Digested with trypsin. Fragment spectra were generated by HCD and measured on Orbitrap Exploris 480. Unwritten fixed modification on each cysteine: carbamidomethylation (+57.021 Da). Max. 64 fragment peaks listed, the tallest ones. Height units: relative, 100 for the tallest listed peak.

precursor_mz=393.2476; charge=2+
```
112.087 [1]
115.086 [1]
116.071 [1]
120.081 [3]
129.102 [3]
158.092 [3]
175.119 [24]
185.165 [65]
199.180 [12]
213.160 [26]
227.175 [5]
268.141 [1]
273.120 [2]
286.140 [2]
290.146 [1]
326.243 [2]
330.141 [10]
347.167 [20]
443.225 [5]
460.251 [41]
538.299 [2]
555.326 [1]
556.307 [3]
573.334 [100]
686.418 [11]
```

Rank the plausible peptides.
VIIIGDR [very strong, 99%]

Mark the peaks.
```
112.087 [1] imm R-NH3
115.086 [1] none
116.071 [1] none
120.081 [3] none
129.102 [3] none
158.092 [3] y(1)-NH3
175.119 [24] y(1)
185.165 [65] a(2)
199.180 [12] II-CO internal
213.160 [26] b(2)
227.175 [5] II internal
268.141 [1] none
273.120 [2] y(2)-NH3
286.140 [2] IGD internal
290.146 [1] y(2)
326.243 [2] b(3)
330.141 [10] y(3)-NH3
347.167 [20] y(3)
443.225 [5] y(4)-NH3
460.251 [41] y(4)
538.299 [2] none
555.326 [1] y(5)-H2O
556.307 [3] y(5)-NH3
573.334 [100] y(5)
686.418 [11] y(6)
```